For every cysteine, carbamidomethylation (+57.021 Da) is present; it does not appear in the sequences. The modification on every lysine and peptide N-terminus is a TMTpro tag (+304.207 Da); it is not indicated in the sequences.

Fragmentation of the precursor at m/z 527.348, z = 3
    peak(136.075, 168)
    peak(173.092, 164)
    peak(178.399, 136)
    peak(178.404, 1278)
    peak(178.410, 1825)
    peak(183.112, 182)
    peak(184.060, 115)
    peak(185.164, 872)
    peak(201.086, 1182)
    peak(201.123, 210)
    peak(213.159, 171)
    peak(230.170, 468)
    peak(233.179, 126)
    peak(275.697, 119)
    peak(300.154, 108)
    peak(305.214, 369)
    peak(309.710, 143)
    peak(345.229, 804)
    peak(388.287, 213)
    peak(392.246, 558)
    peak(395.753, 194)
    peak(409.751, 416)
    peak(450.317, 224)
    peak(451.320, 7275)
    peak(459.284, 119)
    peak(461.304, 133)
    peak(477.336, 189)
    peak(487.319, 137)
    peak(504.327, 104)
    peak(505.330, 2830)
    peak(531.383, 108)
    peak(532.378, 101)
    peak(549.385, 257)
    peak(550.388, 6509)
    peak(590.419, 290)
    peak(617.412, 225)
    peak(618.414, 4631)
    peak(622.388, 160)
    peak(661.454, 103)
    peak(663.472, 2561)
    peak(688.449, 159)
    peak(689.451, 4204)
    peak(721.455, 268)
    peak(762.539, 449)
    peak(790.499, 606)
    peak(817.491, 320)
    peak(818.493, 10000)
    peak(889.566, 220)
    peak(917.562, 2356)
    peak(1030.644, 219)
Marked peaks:
818.493: b5
451.320: y1
550.388: y2
618.414: b3
689.451: b4
505.330: b2
663.472: y3
917.562: b6
201.086: int. AE
185.164: int. VL-CO
790.499: a5
392.246: b1
762.539: y4
305.214: whole tag
590.419: a3
889.566: a6
1030.644: b7
477.336: a2
213.159: int. VL
173.092: int. AE-CO
487.319: b2-H2O
275.697: y2^2+
300.154: int. AEV
661.454: a4
532.378: y2-H2O
Peptide: SLIAEVLVK
How sure: confident, 99%
Other contenders: -
PTMs: only the fixed ones; Chemical formula: C61[13C]14H132N12[15N]4O19; Bonds covered: 8 of 8; Taxon: Homo sapiens; Precursor neutral mass: 1579.022 Da

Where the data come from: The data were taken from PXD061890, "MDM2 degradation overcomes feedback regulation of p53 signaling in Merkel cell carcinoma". Species: Homo sapiens. Peptides were generated by digestion with trypsin. Instrument used: Orbitrap Fusion Lumos. Fragmentation used: HCD.